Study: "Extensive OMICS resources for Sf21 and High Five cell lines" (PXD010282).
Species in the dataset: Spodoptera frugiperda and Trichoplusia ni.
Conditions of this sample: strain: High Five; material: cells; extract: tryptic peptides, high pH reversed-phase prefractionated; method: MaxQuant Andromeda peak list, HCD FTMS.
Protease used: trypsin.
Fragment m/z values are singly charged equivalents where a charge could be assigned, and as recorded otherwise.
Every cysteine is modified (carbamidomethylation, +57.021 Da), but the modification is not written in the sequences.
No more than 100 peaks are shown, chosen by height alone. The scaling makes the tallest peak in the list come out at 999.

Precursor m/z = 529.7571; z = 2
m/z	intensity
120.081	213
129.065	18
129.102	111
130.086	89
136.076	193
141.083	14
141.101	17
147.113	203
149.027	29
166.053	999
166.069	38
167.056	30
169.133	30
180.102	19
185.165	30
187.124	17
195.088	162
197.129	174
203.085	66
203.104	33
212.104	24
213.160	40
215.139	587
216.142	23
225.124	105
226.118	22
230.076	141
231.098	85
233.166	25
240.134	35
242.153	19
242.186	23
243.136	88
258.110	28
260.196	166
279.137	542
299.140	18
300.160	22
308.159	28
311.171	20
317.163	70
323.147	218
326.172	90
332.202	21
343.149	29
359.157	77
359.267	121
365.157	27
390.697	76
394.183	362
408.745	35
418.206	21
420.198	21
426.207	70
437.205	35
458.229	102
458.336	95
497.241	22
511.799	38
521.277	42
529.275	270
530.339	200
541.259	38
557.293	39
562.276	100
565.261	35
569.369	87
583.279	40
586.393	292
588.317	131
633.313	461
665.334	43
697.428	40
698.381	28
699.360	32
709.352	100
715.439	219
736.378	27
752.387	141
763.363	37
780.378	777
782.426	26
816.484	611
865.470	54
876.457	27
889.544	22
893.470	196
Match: GHQAPAAFLM[+15.9949] (confident)
PTMs: oxidation on M10; Theoretical neutral mass: 1057.5015 Da; Cleavages seen: 7 of 9; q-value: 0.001; Protein's organism: Trichoplusia ni; Specificity: one end was not made by the enzyme; Residues the ladder does not order: G1-H2, P5-A6
Peak annotations: 120.08 imm. F | 166.05 y1 | 167.06 y1+i | 195.09 b2 | 215.14 y2-64 | 216.14 y2-64+i | 240.13 int(APA) | 279.14 y2 | 308.16 b7-18^2 | 311.17 int(APAA) | 317.16 b7^2 | 323.15 b3 | 390.70 b8^2 | 394.18 b4 | 426.21 y3 | 497.24 y4 | 562.28 b6 | 633.31 b7 | 665.33 y6 | 736.38 y7 | 752.39 a8 | 763.36 b8-17 | 780.38 b8 | 865.47 a9 | 893.47 b9